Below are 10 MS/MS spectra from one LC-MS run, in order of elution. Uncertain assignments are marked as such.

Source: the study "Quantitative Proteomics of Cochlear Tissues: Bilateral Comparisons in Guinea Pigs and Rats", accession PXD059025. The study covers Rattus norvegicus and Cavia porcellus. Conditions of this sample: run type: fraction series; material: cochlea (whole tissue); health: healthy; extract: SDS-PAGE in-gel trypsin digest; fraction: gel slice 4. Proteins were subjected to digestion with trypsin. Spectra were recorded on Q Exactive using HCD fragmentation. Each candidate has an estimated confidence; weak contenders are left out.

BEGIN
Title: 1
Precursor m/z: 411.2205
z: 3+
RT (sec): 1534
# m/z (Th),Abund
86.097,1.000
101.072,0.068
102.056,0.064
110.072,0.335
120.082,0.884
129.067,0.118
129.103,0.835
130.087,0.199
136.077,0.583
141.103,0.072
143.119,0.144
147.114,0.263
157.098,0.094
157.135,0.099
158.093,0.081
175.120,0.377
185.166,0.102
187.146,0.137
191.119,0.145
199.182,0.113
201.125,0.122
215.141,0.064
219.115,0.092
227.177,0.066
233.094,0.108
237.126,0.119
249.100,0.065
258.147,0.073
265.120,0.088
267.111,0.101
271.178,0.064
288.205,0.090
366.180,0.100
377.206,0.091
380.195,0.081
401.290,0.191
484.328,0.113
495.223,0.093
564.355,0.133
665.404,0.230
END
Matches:
- TNYDIEHVIK (low)
Precursor neutral mass: 1230.640 Da
Peak labels: Imm-L/I = 86.097, Imm-E = 102.056, Imm-H = 110.072, y1-H2O = 129.103, y1-NH3 = 130.087, Imm-Y = 136.077, y1 = 147.114, internal EHV = 366.180, internal IEH = 380.195, internal DIEH = 495.223

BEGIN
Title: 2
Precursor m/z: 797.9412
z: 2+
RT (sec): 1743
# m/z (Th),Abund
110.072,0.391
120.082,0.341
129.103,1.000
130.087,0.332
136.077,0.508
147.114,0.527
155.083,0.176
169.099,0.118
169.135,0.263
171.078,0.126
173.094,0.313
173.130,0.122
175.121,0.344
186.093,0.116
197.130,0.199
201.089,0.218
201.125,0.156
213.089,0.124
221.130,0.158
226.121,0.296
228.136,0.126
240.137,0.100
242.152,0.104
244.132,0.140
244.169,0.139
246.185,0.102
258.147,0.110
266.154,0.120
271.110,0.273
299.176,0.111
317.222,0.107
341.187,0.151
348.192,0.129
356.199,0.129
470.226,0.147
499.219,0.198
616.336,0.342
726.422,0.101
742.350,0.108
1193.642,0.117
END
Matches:
- VPPAIHQLYLDSNK (low)
Precursor neutral mass: 1593.868 Da
Peak labels: Imm-H = 110.072, y1-H2O = 129.103, y1-NH3 = 130.087, Imm-Y = 136.077, y1 = 147.114, a2 = 169.135, b2 = 197.130, y2-NH3 = 244.132, y3 = 348.192

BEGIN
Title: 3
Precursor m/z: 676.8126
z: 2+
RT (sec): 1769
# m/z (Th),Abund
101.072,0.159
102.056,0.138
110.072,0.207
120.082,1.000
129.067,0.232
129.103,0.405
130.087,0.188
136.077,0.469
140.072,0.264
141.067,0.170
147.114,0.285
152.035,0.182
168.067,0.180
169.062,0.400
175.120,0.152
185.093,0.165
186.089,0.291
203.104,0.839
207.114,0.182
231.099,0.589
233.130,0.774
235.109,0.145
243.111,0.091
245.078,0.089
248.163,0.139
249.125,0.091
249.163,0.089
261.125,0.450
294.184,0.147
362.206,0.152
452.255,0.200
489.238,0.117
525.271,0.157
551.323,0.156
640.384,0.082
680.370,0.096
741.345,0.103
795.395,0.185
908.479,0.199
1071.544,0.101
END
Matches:
- TEFSFTDYNTK (high)
Monoisotopic mass: 1351.5932 Da
Precursor error: +12.9 ppm
Share of listed intensity explained: 44%
Bond coverage: 6 of 10
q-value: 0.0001
Precursor neutral mass: 1351.611 Da
Residues the ladder does not order: T1-E2, F3-F5, T6-D7
Peak labels: Imm-E = 102.056, Imm-F = 120.082, y1-H2O = 129.103, y1-NH3 = 130.087, Imm-Y = 136.077, y1 = 147.114, a2 = 203.104, b2 = 231.099, y2 = 248.163, y3 = 362.206, y4 = 525.271, y6 = 741.345
Probably co-isolated: GQPYIDEVGTFK (2+), giving b2 = 186.089, y2 = 294.184, y4 = 452.255, y5 = 551.323, y6 = 680.370, y7 = 795.395, y8 = 908.479, y9 = 1071.544

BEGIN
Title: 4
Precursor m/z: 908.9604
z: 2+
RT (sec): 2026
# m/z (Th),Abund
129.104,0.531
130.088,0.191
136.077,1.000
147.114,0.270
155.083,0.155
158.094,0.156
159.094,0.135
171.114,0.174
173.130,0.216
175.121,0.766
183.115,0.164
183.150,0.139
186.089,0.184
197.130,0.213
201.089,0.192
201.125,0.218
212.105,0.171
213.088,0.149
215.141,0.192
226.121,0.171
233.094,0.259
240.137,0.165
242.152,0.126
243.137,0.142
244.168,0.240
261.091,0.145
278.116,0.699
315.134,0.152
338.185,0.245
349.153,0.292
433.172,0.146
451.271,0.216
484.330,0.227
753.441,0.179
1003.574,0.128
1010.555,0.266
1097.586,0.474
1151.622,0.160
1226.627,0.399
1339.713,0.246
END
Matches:
- YNAELESGNQFLLYR (high)
Monoisotopic mass: 1815.8792 Da
Precursor error: +14.9 ppm
Share of listed intensity explained: 56%
Bond coverage: 9 of 14
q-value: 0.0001
Precursor neutral mass: 1815.906 Da
Residues the ladder does not order: Y1-N2, G8-L12
Peak labels: Imm-Y = 136.077, y1-NH3 = 158.094, y1 = 175.121, internal NA = 186.089, internal AE = 201.089, internal EL-CO = 215.141, internal EL = 243.137, b2-NH3 = 261.091, b2 = 278.116, internal NAE = 315.134, y2 = 338.185, b3 = 349.153, y3 = 451.271, y8 = 1010.555, y9 = 1097.586, y10 = 1226.627, y11 = 1339.713

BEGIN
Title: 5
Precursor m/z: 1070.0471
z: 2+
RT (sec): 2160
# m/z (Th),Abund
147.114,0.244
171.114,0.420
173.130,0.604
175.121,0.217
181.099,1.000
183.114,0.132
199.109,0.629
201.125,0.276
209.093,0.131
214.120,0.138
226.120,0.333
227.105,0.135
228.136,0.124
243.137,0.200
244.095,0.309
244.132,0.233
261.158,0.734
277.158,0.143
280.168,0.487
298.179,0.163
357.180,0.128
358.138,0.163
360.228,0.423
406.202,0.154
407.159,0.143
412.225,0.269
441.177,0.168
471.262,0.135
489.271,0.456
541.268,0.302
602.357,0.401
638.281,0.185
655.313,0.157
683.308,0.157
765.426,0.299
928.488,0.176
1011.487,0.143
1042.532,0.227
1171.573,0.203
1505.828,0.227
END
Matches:
- SIPTVNENLENYYLEVNK (high)
Monoisotopic mass: 2138.0532 Da
Precursor error: +12.4 ppm
Share of listed intensity explained: 85%
Bond coverage: 11 of 17
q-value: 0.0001
Precursor neutral mass: 2138.080 Da
Residues the ladder does not order: S1-I2, T4-L9
Peak labels: y1 = 147.114, internal PT-CO = 171.114, a2 = 173.130, internal PT-H2O = 181.099, b2-H2O = 183.114, internal PT = 199.109, b2 = 201.125, internal VN = 214.120, internal NL = 228.136, internal LE = 243.137, internal NE = 244.095, y2-NH3 = 244.132, y2 = 261.158, internal YL = 277.158, b3-H2O = 280.168, b3 = 298.179, internal ENL = 357.180, internal NEN = 358.138, y3 = 360.228, internal YLE = 406.202, internal ENY = 407.159, internal PTVN = 412.225, y4-H2O = 471.262, y4 = 489.271, internal PTVNE = 541.268, y5 = 602.357, internal PTVNEN = 655.313, y6 = 765.426, y7 = 928.488, y8 = 1042.532, y9 = 1171.573

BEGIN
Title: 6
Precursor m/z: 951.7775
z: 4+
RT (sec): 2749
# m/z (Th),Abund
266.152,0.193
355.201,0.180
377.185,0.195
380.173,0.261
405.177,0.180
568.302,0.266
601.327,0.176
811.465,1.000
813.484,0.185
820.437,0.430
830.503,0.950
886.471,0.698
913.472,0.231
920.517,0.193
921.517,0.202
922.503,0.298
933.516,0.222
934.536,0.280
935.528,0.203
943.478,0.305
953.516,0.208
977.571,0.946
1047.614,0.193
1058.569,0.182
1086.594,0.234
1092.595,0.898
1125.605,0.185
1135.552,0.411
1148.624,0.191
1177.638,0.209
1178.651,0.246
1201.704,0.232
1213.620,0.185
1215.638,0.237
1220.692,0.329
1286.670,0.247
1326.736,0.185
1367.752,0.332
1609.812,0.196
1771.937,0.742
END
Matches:
- VPPAIHQLYLDSNKIETIPSGYFKDFPNLAFIR (low)
Precursor neutral mass: 3803.081 Da
Peak labels: internal PPA = 266.152, internal IPSG = 355.201, y7 = 830.503, y15²⁺ = 886.471, y8 = 977.571, y9 = 1092.595, y20²⁺ = 1178.651, y10 = 1220.692, y11 = 1367.752, y15 = 1771.937

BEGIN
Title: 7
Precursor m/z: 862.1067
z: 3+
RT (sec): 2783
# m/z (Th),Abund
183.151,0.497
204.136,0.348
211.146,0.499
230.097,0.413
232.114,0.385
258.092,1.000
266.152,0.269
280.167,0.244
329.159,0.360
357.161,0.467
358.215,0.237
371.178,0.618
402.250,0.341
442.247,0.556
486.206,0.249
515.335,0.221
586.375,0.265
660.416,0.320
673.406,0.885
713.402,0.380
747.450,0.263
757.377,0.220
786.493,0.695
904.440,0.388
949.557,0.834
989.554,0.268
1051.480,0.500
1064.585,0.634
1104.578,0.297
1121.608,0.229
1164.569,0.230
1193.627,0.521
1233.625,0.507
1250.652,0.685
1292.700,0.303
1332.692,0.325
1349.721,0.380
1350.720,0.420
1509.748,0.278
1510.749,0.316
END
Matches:
- FDHPFIFM[Oxidation]IVESETQSPLFVGK (fairly high)
Monoisotopic mass: 2583.2719 Da
Precursor error: +10.2 ppm
Share of listed intensity explained: 13%
Bond coverage: 7 of 21
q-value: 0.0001
Precursor neutral mass: 2583.298 Da
Residues the ladder does not order: F1-I6, V10-Q15, P17-V20, G21-K22
Peak labels: y2 = 204.136, y6 = 660.416, y7 = 747.450, b6 = 757.377, b7 = 904.440, b8 = 1051.480, b9 = 1164.569

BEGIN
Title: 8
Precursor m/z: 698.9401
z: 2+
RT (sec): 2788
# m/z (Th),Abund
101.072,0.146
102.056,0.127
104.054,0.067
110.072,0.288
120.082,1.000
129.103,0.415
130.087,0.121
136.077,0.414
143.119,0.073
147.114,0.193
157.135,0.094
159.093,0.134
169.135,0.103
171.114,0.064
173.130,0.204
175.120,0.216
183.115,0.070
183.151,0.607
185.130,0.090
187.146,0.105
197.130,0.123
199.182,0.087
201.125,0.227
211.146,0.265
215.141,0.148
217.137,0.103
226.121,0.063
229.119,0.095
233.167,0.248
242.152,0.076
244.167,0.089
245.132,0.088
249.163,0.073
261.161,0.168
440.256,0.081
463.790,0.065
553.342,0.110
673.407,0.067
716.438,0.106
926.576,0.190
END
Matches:
- FLPLPLTQLLNK (fairly high)
Monoisotopic mass: 1395.8490 Da
Precursor error: +11.9 ppm
Share of listed intensity explained: 41%
Bond coverage: 4 of 11
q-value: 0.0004
Precursor neutral mass: 1395.866 Da
Residues the ladder does not order: F1-L2, P3-L4, P5-L6, T7-N11
Peak labels: Imm-Q = 101.072, Imm-F = 120.082, y1-H2O = 129.103, y1-NH3 = 130.087, y1 = 147.114, a2 = 233.167, b2 = 261.161, internal PLTQ = 440.256, y8²⁺ = 463.790, internal PLTQL = 553.342, y6 = 716.438, y8 = 926.576

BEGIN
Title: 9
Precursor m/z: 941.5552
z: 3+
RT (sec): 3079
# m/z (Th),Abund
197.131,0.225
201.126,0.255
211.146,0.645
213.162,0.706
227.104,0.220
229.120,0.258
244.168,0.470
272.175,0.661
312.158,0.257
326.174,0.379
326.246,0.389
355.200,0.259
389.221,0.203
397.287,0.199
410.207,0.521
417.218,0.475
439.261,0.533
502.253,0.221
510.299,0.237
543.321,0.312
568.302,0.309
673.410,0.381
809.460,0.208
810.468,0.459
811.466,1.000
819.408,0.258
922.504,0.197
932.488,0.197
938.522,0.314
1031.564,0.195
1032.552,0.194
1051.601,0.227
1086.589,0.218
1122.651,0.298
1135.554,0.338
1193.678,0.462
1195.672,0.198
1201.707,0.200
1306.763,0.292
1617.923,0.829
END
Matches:
- LVLAIDPLLDAAPVDIAALQHGSLLQR (fairly high)
Monoisotopic mass: 2821.6066 Da
Precursor error: +13.2 ppm
Share of listed intensity explained: 45%
Bond coverage: 11 of 26
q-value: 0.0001
Precursor neutral mass: 2821.644 Da
Residues the ladder does not order: L1-V2, I5-A12, P13-D15, G22-R27
Peak labels: b2 = 213.162, internal PVD = 312.158, internal IDP = 326.174, b3 = 326.246, b4 = 397.287, internal IDPL = 439.261, internal PLLDA = 510.299, y6 = 673.410, y15²⁺ = 809.460, y7 = 810.468, y8 = 938.522, y9 = 1051.601, y10 = 1122.651, y11 = 1193.678, b24-NH3²⁺ = 1195.672, y12 = 1306.763, y15 = 1617.923

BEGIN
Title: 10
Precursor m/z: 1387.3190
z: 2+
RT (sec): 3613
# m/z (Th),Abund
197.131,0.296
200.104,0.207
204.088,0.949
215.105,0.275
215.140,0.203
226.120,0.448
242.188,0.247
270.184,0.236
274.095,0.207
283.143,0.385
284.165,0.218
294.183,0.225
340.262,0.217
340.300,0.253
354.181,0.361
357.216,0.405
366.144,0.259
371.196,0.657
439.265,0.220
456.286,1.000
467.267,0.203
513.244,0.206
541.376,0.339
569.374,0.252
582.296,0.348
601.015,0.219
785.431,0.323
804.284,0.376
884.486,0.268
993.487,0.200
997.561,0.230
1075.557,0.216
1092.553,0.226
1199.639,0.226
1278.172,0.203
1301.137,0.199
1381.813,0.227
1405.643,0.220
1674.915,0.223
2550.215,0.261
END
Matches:
- IKDVIPQGAIDELTALVLVNTIYFK (fairly high)
Monoisotopic mass: 2772.5677 Da
Precursor error: +20.1 ppm
Share of listed intensity explained: 41%
Bond coverage: 9 of 24
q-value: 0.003
Precursor neutral mass: 2772.623 Da
Residues the ladder does not order: I1-K2, P6-L13, T14-V17, N20-Y23, F24-K25
Peak labels: b2 = 242.188, internal PQG = 283.143, y2 = 294.183, internal PQGA = 354.181, b3 = 357.216, b4-NH3 = 439.265, b4 = 456.286, internal PQGAI = 467.267, a5 = 541.376, b5 = 569.374, internal PQGAID = 582.296, y6 = 785.431, y7 = 884.486, y8 = 997.561, y12 = 1381.813